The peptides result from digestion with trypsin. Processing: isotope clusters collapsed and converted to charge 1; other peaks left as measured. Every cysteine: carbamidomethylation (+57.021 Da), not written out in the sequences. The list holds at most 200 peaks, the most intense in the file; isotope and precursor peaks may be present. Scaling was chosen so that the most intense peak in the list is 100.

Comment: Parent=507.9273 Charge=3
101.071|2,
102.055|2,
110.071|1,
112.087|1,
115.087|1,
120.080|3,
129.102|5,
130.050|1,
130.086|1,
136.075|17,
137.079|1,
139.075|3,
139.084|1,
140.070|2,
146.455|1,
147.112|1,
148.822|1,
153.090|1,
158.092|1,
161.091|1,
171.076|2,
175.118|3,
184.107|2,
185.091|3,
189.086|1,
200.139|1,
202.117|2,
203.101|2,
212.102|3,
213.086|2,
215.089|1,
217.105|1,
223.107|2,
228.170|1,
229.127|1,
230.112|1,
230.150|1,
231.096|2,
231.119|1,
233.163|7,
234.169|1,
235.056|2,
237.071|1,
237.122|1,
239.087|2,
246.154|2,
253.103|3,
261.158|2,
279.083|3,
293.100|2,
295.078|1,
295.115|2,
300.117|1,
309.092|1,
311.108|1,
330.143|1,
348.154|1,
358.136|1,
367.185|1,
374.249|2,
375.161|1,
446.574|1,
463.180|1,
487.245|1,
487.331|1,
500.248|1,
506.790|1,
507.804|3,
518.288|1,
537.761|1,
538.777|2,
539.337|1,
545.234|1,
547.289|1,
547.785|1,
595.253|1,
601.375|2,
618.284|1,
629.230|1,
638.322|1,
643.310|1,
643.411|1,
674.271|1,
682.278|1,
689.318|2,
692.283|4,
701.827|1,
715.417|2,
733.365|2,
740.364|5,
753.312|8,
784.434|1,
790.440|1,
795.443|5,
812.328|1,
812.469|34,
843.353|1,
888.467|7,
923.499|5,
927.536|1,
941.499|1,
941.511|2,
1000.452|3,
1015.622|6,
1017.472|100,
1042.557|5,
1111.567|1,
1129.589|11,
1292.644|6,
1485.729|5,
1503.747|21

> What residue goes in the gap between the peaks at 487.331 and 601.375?
The difference is 114.044, which corresponds to asparagine (N), residue mass 114.043.

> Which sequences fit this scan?
QTYSTEPNNLKAR
Posterior probability: 0.99
Alternatives: none

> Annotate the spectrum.
101.071 a1; 102.055 immonium E; 112.087 immonium R-NH3; 136.075 immonium Y; 137.079 immonium Y 13C; 158.092 y1-NH3; 175.118 y1; 202.117 a2; 212.102 b2-H2O; 213.086 b2-NH3; 229.127 y2-NH3; 230.112 b2; 246.154 y2; 374.249 y3; 375.161 b3-H2O; 463.180 b4-NH3; 487.331 y4; 601.375 y5; 638.322 y11-NH3²⁺; 692.283 b6-H2O; 715.417 y6; 795.443 y7-NH3; 812.469 y7; 923.499 y8-H2O; 941.511 y8; 1042.557 y9; 1129.589 y10; 1292.644 y11

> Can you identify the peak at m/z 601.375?
The m/z 601.375 peak is y5, meaning the last 5 residues (NLKAR), charge 1+.

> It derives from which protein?
Large ribosomal subunit protein eL28 (RPL28, P46779, Homo sapiens), residues 23 to 35 (not unique: other genes encoding it, 1).